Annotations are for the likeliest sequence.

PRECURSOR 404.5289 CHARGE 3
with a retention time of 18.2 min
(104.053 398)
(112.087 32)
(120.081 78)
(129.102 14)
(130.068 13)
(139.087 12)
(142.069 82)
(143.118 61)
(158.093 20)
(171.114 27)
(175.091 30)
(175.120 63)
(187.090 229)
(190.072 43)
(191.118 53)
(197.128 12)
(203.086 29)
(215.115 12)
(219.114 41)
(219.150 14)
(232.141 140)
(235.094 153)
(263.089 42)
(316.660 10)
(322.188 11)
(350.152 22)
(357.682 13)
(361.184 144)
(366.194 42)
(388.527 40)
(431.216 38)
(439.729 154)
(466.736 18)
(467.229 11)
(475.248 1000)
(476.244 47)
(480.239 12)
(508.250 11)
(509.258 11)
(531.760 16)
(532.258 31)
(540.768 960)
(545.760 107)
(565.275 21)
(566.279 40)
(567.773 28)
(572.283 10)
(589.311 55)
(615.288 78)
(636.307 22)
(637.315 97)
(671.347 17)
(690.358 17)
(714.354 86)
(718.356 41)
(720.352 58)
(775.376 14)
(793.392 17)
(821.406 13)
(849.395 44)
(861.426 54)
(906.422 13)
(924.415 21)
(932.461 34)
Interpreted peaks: 104.053 -> imm(M), 112.087 -> imm(R-NH3), 120.081 -> imm(F), 158.093 -> y1-NH3, 175.091 -> internal MA-CO, 175.120 -> y1, 191.118 -> internal AF-CO, 203.086 -> internal MA, 215.115 -> y2-NH3, 219.114 -> internal AF, 232.141 -> y2, 235.094 -> a2, 263.089 -> b2, 316.660 -> y5 2+, 350.152 -> internal MAF, 357.682 -> y6-NH3 2+, 361.184 -> y3, 366.194 -> y6 2+, 431.216 -> y7-NH3 2+, 439.729 -> y7 2+, 466.736 -> y8-NH3 2+, 475.248 -> y8 2+, 531.760 -> y9-H2O 2+, 532.258 -> y9-NH3 2+, 540.768 -> y9 2+, 615.288 -> y5-NH3, 714.354 -> y6-NH3, 718.356 -> b6-H2O, 861.426 -> y7-NH3, 932.461 -> y8-NH3
Putative peptide: MMAFVRDEGR
Match probability: 99%
PTMs: none
Monoisotopic mass: 1210.5587 Da
Precursor error: +5.1 ppm
Intensity explained: 76%
Backbone bonds with an ion: 8 of 9
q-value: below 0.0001
Species: Nitratidesulfovibrio vulgaris
Neutral mass: 1210.565 Da
Order not fixed by the main ion series: R6-D7

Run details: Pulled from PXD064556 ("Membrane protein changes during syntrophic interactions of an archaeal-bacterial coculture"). The study's record names Nitratidesulfovibrio vulgaris str. Hildenborough and Methanococcus maripaludis S2. Conditions of this sample: material: whole cells; medium: CCMA medium, anaerobic, 37 °C; time: stationary phase. The enzyme used for digestion was trypsin. Data were collected with HCD fragmentation on Orbitrap Exploris 480.